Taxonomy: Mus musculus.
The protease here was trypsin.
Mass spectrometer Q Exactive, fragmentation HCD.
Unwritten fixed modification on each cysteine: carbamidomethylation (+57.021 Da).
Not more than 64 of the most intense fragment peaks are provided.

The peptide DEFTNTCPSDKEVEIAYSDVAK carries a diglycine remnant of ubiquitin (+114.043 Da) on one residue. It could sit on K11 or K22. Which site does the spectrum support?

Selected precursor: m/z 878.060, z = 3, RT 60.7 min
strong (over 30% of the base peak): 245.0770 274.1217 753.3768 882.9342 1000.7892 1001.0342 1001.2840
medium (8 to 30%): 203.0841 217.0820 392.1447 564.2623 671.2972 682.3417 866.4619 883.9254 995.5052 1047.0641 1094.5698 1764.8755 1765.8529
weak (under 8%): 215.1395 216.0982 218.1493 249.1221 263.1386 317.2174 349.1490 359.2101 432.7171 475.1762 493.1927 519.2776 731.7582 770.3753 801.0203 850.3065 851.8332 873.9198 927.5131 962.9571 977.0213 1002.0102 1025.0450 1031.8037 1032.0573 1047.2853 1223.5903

Agreement with y7 at 753.3768, y8 at 866.4619 and y9 at 995.5052 is found for K11 but not for K22. The modification sits at K11, so the peptide is DEFTNTCPSDK[GG]EVEIAYSDVAK.

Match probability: 0.99
Annotated peaks:
216.0982 → TN internal
217.0820 → a2
218.1493 → y2
245.0770 → b2
249.1221 → FT internal
317.2174 → y3
392.1447 → b3
493.1927 → b4
519.2776 → y5
671.2972 → PSDK[GG]E internal
682.3417 → y6
753.3768 → y7
850.3065 → b7-H2O
866.4619 → y8
882.9342 → y15++
962.9571 → y16++
995.5052 → y9
1094.5698 → y10
1764.8755 → y15